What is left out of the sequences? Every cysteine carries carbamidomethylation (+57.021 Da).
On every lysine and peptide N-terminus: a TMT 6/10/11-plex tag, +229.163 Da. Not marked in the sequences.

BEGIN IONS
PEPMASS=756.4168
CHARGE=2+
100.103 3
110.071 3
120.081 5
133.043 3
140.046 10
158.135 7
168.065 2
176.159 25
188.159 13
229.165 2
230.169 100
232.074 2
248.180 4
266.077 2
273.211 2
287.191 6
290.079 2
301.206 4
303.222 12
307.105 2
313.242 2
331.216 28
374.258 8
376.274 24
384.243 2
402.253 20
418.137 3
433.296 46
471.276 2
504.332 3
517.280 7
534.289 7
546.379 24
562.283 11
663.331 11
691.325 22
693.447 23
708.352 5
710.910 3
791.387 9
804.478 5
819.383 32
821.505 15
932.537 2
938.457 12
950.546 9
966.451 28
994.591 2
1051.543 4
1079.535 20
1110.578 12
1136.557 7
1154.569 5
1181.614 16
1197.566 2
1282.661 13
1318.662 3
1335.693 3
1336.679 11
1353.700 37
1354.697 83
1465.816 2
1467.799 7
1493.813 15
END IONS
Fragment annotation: 376.274 = y1 +K; 433.296 = y2 +G; 546.379 = y3 +L; 693.447 = y4 +F; 821.505 = y5 +Q; 950.546 = y6 +E; 1110.578 = y7 +C; 1181.614 = y8 +A; 331.216 = b1 +T; 402.253 = b2 +A; 562.283 = b3 +C; 691.325 = b4 +E; 819.383 = b5 +Q; 966.451 = b6 +F; 1079.535 = b7 +L; 1136.557 = b8 +G; 804.478 = y5-NH3; 932.537 = y6-H2O; 384.243 = b2-H2O; 303.222 = a1; 374.258 = a2; 534.289 = a3; 663.331 = a4; 791.387 = a5; 938.457 = a6; 1051.543 = a7; 232.074 = internal AC; 290.079 = internal CE; 418.137 = internal CEQ; 120.081 = imm F; 133.043 = imm C(cam); 230.169 = whole tag
Proposed peptides:
1. TACEQFLGK - 0.99
Formula: C61[13C]8H112N14[15N]2O19S
Cleavages seen: 8 of 8
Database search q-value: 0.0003
Neutral mass: 1510.819 Da
Stretches of unproven order: none

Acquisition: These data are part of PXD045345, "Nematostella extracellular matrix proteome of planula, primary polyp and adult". The sample originates from Nematostella vectensis. Conditions of this sample: material: decellularized mesoglea (extracellular matrix). Protease for the digest: trypsin. Data were collected on Q Exactive.